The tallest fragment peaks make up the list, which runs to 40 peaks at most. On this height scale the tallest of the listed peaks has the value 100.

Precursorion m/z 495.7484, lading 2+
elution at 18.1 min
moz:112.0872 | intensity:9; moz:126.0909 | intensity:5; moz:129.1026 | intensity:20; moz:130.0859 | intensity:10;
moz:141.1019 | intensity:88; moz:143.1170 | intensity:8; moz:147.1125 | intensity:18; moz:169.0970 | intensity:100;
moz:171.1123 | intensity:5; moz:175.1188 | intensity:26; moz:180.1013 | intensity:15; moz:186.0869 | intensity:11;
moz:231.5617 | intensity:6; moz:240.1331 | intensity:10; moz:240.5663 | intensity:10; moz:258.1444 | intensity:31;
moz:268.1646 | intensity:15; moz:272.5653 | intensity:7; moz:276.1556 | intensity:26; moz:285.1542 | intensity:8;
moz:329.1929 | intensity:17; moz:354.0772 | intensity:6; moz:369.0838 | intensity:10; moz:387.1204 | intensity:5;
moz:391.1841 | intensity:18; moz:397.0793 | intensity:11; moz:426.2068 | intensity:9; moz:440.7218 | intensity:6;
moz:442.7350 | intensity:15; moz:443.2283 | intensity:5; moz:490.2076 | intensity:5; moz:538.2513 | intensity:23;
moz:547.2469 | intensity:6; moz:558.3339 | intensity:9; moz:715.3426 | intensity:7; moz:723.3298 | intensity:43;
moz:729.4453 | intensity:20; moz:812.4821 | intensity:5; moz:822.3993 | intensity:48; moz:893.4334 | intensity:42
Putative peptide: PAVGQFDEK
Confidence: almost certain
Mass error: +0.4 ppm
Explained intensity: 71%
Cleavages seen: 7 of 8
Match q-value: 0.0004
Neutral mass: 989.482 Da
Peak identities: b2 = 169.0970; a2 = 141.1019; y7 = 822.3993; y6 = 723.3298; y8 = 893.4334; y2-H2O = 258.1444; y2 = 276.1556; y4 = 538.2513; y1-H2O = 129.1026; y3 = 391.1841; y1 = 147.1125; b3 = 268.1646; internal GQ = 186.0869; y1-NH3 = 130.0859; internal AV-CO = 143.1170; internal VGQ = 285.1542; b7 = 715.3426; internal AV = 171.1123

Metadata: Protease used: trypsin. MS/MS on Q Exactive, fragmentation by HCD.